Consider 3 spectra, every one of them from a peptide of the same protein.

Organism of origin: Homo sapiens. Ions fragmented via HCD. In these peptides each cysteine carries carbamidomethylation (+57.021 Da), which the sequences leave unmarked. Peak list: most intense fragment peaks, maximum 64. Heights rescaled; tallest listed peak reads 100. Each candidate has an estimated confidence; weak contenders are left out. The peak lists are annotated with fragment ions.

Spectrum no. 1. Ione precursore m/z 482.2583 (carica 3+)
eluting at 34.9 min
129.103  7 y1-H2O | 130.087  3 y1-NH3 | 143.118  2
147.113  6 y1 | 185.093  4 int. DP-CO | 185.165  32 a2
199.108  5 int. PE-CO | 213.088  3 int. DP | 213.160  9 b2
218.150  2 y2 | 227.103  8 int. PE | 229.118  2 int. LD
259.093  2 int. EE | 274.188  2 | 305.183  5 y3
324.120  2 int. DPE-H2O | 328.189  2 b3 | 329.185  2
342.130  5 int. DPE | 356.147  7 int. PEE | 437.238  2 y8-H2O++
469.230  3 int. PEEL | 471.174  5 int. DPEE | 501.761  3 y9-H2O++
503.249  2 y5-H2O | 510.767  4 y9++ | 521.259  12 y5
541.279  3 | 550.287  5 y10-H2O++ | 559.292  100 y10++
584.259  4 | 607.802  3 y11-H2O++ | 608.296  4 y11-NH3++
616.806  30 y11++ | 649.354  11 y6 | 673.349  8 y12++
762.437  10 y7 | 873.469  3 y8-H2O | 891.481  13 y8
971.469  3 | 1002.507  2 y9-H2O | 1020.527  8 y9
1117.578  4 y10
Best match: VLDPEELKSESAK
Confidence: very strong

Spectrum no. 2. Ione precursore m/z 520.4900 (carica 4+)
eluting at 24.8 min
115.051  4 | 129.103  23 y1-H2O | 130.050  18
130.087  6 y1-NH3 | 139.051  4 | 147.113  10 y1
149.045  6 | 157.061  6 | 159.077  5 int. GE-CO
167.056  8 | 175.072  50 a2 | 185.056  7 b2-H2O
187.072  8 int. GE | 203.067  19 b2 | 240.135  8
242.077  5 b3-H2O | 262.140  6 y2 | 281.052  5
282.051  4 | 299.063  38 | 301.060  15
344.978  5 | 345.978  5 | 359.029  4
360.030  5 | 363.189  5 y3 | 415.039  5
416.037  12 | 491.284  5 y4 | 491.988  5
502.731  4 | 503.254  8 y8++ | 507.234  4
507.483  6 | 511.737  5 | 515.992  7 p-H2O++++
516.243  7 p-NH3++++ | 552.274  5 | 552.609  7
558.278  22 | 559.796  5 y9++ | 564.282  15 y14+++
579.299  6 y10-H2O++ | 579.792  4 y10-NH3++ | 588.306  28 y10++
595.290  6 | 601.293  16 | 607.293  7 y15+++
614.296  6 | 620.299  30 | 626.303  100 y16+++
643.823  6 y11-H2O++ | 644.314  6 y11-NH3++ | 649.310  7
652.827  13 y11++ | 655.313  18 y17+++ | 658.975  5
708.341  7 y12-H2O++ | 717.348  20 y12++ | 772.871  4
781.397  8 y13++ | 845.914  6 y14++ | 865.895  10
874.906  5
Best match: DSGEEKEEGINREDKTDK
Confidence: strong

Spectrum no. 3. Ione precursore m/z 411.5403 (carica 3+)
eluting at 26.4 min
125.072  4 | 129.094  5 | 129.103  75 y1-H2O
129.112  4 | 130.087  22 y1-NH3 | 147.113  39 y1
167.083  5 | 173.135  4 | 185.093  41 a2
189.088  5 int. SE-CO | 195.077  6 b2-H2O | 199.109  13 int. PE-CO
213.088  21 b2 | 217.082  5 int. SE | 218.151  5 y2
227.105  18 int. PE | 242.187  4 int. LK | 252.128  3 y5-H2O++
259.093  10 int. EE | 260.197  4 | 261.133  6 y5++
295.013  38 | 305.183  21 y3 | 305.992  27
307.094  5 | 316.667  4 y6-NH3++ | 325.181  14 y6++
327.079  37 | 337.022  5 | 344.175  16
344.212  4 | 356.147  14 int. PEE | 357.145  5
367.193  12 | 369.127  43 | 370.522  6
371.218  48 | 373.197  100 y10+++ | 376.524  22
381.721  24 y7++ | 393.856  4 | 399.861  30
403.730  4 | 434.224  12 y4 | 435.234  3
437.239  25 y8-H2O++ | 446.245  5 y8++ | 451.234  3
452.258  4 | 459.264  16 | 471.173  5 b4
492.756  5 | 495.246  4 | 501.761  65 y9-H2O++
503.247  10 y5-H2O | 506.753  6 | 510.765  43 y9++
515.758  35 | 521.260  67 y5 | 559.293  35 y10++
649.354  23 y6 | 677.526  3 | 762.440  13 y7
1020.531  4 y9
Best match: DPEELKSESAK
Confidence: very strong

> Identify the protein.
Protein PBDC1 (PBDC1, Q9BVG4).

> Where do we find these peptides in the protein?
VLDPEELKSESAK (86-98), DPEELKSESAK (88-98), DSGEEKEEGINREDKTDK (196-213).

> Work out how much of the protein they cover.
31 of its 233 residues (13%).